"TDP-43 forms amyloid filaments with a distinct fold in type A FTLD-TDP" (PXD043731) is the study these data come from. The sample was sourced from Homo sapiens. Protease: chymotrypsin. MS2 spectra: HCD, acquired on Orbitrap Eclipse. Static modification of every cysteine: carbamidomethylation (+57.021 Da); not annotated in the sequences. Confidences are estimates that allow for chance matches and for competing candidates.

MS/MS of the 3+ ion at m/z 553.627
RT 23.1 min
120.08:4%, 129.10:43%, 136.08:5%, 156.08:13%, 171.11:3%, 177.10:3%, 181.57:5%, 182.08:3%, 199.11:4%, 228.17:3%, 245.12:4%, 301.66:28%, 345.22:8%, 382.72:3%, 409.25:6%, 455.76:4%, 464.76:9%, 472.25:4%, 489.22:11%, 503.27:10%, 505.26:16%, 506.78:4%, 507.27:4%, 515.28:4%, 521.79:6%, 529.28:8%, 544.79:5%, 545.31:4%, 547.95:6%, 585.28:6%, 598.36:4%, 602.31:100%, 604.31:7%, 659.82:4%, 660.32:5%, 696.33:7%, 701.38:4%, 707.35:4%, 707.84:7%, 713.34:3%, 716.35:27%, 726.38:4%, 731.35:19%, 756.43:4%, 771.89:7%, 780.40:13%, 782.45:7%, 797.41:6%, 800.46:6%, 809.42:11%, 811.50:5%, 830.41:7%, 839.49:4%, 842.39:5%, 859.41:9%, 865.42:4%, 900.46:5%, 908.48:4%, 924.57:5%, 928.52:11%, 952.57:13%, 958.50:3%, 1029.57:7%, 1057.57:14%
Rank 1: VKVRDTTQEPCGRL
Certainty: firm
Runners-up: nothing close
Elemental formula: C68H119N23O23S
Calculated monoisotopic mass: 1657.8570 Da
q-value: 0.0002
Protein match: Ankyrin-2 (ANK2, Q01484)
Residues: 1415-1428
Taxon: Homo sapiens
Peak identities: b2 (228.17), y5(2+) (301.66), y3 (345.22), b8-18(2+) (455.76), b8(2+) (464.76), int(VRDT) (472.25), y4 (505.26), b9(2+) (529.28), precursor-17(3+) (547.95), y5-17 (585.28), y5 (602.31), y12-18(2+) (707.35), y12-17(2+) (707.84), y6-18 (713.34), y12(2+) (716.35), y6 (731.35), y13-17(2+) (771.89), y13(2+) (780.40), b7-18 (782.45), b7 (800.46), y7 (859.41), b8 (928.52), a9 (1029.57), b9 (1057.57)